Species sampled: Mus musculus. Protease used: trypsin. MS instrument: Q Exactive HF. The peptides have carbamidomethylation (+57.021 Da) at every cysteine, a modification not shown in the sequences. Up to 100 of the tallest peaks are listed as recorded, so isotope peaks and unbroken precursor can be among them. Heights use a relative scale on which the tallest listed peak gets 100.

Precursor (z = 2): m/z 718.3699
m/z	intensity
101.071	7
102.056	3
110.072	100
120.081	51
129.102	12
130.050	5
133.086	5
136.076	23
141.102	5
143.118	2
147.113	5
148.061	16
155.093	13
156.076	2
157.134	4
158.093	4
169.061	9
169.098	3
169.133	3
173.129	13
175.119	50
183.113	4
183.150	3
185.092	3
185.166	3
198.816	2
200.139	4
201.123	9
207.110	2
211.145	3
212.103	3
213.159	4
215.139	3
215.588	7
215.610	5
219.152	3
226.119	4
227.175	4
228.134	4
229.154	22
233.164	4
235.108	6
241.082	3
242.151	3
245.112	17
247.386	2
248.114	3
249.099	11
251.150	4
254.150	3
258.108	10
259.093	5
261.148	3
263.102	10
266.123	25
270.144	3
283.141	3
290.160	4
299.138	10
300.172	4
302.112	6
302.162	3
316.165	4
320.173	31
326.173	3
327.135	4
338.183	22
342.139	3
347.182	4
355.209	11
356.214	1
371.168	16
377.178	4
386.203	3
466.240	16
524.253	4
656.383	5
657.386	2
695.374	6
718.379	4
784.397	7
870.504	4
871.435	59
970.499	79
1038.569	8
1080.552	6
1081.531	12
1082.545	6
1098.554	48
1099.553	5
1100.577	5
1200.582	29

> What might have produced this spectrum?
SLHQVSFLFSDR 99%

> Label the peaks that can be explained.
y1 = 175.119, y3 = 377.178, y4 = 524.253, y6 = 784.397, y7 = 871.435, y8 = 970.499, y9 = 1098.554, b2 = 201.123, b3 = 338.183, b4 = 466.240, y1-NH3 = 158.093, y9-H2O = 1080.552, y9-NH3 = 1081.531, b2-H2O = 183.113, b3-H2O = 320.173, a2 = 173.129, internal QV-CO = 200.139, internal QV = 228.134, internal SF = 235.108, internal LH = 251.150, internal HQ = 266.123, Imm-Q = 101.071, Imm-H = 110.072, Imm-F = 120.081, y9 iso1 = 1099.553

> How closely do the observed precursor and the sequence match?
The calculated m/z is 718.3701, so the error is -0.2 ppm.

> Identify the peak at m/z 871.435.
The ion y7 accounts for m/z 871.435: the last 7 residues (SFLFSDR), charge 1+.